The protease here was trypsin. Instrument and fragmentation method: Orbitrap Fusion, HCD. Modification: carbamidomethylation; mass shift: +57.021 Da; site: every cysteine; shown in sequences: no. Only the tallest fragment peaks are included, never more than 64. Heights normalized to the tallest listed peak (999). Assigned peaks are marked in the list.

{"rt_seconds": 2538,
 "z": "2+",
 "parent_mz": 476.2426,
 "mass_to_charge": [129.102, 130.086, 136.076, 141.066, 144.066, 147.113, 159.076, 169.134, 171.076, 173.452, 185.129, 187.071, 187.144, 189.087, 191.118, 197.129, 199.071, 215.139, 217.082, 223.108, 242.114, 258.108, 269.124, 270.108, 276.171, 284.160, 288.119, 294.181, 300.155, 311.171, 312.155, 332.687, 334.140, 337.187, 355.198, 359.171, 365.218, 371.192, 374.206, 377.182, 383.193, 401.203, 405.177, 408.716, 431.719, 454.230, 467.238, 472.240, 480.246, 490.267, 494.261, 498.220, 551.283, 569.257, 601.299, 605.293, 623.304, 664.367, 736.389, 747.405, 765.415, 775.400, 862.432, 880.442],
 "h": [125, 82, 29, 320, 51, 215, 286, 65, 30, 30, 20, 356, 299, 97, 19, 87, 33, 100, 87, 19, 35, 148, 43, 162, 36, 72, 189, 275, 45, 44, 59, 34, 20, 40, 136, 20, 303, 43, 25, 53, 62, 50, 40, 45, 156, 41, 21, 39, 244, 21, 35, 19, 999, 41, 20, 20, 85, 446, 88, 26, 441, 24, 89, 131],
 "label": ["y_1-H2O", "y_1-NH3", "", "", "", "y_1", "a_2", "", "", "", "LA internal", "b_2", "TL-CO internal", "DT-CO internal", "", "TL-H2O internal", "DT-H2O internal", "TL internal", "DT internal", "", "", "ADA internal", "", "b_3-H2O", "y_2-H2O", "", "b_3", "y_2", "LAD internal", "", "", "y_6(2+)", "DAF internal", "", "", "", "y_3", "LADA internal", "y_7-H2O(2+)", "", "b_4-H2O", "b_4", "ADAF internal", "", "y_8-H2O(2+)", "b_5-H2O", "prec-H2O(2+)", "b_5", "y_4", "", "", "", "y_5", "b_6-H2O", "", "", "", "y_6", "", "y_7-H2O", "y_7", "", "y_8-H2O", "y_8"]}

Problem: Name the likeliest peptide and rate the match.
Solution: ADTLADAFK (very strong)

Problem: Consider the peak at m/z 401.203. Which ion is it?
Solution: The peak at m/z 401.203 is b_4: the first 4 residues (ADTL), charge 1+.

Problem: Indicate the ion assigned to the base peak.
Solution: The ion y_5 accounts for m/z 551.283: the last 5 residues (ADAFK), charge 1+.

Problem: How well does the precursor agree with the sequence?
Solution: Using the theoretical m/z of 476.2427, one obtains an error of -0.3 ppm.

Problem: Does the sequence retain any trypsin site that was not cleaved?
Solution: No, none.